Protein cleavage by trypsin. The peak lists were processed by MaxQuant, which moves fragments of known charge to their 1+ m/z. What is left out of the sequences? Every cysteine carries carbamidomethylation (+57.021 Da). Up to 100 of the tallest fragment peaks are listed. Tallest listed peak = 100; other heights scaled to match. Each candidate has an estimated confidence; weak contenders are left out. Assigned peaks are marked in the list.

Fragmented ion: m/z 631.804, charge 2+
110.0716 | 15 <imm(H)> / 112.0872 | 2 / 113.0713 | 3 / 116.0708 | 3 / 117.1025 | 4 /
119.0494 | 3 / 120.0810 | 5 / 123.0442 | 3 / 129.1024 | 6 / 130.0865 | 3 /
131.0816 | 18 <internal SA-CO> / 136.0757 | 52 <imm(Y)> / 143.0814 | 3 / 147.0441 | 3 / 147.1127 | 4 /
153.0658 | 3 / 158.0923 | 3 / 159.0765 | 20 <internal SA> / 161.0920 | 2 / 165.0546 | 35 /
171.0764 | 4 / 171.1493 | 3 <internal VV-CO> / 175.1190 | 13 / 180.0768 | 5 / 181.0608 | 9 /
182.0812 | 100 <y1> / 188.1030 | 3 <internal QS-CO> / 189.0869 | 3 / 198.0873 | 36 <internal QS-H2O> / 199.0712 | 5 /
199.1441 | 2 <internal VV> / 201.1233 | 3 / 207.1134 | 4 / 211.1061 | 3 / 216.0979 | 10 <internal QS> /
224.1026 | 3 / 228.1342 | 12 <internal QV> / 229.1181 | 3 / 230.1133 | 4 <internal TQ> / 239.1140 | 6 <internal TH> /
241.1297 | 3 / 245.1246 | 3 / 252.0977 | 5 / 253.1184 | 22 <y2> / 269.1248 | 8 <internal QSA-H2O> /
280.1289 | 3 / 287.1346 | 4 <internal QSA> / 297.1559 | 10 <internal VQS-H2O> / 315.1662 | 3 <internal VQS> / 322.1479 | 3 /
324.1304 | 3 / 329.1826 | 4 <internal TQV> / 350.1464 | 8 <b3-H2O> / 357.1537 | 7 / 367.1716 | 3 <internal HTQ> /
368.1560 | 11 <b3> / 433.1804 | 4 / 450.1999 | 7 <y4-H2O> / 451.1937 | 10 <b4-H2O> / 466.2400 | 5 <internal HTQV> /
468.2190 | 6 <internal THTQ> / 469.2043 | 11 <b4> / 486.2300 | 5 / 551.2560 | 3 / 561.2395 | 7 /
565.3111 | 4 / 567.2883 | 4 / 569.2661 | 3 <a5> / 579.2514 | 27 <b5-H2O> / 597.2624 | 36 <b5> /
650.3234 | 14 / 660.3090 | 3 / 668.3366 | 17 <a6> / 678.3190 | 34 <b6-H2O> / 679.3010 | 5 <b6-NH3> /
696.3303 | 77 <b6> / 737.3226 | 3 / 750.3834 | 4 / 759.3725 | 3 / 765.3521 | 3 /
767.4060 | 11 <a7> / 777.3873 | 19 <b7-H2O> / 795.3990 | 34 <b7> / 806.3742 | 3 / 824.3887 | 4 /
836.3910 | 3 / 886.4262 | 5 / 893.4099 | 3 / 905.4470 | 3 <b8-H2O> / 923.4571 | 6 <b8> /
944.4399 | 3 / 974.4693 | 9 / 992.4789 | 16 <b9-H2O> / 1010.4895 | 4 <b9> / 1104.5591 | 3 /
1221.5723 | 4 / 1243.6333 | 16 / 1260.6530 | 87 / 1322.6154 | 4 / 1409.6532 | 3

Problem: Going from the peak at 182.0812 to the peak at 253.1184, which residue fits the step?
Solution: A residue mass of 71.0371, that of alanine (A), matches the observed gap of 71.0372.

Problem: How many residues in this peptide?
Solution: 11 amino acid residues.

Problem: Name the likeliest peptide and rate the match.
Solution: ETHTQVVQSAY
Probability correct: 99%